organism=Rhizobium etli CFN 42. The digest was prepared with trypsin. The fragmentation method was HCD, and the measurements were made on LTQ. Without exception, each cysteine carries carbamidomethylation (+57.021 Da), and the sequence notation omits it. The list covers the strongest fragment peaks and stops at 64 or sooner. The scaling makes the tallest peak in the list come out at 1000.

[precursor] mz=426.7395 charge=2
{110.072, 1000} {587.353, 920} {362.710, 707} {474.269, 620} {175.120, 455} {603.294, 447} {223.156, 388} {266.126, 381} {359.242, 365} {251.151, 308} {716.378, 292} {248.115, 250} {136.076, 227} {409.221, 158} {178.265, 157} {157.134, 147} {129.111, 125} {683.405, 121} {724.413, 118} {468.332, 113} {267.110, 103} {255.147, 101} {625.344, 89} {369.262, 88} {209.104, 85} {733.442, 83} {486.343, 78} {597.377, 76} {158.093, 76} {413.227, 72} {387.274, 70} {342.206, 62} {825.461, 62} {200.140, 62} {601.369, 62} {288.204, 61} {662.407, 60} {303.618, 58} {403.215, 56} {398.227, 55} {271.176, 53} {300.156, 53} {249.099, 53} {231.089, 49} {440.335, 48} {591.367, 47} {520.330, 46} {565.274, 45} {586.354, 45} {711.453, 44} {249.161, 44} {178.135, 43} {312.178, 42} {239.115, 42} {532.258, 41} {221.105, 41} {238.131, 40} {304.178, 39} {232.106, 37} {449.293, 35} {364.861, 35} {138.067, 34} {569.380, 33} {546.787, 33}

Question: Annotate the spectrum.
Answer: y1 +R (175.120) | y2 +I (288.204) | y3 +A (359.242) | y4 +D (474.269) | y5 +L (587.353) | y6 +H (724.413) | y6^2 (362.710) | y7^2 +A (398.227) | b3 +GAH (266.126) | b6 +LDA (565.274) | y1-NH3 (158.093) | y2-NH3 (271.176) | b3-H2O (248.115) | a3 (238.131) | internal AH (209.104) | internal LDA (300.156) | imm H (110.072)

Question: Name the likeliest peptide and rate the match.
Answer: GAHLDAIR (0.99)
Likely co-fragmented peptide: HLAEMPR, charge 2, m/z 427.22; its peaks: b2 (251.151) | y3 (403.215) | y4 (532.258) | y5 (603.294) | y6 (716.378)